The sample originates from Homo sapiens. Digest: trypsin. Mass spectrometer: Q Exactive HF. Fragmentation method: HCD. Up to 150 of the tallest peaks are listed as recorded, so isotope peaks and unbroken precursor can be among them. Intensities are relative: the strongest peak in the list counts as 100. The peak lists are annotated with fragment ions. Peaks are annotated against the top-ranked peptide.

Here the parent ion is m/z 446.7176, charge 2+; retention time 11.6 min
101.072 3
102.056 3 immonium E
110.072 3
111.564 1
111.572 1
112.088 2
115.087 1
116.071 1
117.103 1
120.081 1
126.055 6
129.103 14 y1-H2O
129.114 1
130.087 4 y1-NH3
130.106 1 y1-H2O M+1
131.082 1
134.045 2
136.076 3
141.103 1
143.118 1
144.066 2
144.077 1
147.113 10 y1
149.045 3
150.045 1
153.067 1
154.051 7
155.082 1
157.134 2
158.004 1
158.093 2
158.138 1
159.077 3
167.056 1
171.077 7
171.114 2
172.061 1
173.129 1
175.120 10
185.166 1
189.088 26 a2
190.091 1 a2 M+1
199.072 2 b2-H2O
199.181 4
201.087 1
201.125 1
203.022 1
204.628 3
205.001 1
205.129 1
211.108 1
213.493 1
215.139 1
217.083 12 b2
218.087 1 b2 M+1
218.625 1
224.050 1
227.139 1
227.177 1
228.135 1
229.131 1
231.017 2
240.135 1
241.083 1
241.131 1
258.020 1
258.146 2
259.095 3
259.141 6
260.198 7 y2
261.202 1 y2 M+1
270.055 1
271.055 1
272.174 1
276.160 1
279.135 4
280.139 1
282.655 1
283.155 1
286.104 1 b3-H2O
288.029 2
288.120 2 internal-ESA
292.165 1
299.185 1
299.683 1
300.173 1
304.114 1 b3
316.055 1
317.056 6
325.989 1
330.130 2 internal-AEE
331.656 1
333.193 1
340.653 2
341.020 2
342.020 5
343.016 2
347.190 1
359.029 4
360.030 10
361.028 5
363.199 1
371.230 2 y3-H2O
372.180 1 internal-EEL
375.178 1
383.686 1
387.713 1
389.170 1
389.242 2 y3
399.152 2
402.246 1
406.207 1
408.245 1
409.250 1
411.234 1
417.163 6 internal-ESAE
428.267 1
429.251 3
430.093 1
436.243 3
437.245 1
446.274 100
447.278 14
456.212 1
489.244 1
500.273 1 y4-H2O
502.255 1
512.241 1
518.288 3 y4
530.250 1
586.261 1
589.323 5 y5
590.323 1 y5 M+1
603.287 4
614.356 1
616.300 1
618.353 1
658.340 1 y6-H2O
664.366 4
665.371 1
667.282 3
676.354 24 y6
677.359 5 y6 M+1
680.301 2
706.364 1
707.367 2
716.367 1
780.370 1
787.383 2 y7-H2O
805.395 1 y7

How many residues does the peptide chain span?
8 residues.

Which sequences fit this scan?
SESAEELK 99%

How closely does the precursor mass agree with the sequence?
Calculation gives m/z 446.7165, hence an error of +2.4 ppm.